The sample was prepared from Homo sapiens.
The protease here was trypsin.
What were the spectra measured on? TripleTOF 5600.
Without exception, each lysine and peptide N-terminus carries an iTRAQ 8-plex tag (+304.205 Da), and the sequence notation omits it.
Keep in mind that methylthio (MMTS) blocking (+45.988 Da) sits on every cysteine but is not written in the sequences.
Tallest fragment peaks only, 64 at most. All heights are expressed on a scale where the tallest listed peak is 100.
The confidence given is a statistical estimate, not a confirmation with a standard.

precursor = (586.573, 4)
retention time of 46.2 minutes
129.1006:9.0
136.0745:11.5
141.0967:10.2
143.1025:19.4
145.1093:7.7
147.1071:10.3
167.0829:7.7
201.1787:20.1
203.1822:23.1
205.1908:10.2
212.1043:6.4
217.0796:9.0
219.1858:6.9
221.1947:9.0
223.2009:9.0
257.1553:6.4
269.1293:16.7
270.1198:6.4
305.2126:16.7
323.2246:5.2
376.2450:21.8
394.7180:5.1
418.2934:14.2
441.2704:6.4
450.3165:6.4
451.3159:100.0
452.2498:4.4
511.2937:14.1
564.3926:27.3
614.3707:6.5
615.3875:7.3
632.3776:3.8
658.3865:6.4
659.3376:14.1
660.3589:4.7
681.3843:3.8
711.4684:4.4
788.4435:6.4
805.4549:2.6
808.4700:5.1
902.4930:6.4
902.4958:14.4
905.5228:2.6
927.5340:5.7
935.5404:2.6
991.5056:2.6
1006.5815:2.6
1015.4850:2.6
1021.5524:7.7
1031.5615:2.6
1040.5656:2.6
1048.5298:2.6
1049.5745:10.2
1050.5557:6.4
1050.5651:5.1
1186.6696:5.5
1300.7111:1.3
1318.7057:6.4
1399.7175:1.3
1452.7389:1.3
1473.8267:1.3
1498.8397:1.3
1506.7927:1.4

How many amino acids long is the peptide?
The peptide is 15 residues long.

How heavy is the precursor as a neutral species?
By the relation M = (m/z − 1.00728) × 4, M is 2342.263 Da.

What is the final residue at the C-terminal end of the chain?
K, lysine.

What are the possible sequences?
AHFQNFPNGVTDFIK
Confidence: very strong, 99%
Other possibilities: none found

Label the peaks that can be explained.
451.3159,y1 +K
564.3926,y2 +I
711.4684,y3 +F
927.5340,y5 +TD
376.2450,b1 +A
257.1553,b2 2+ +H
788.4435,b4 +FQ
394.7180,b4 2+
902.4930,b5 +N
659.3376,b9 2+
808.4700,y4-H2O
1399.7175,b10-NH3
632.3776,a3
305.2126,tag ion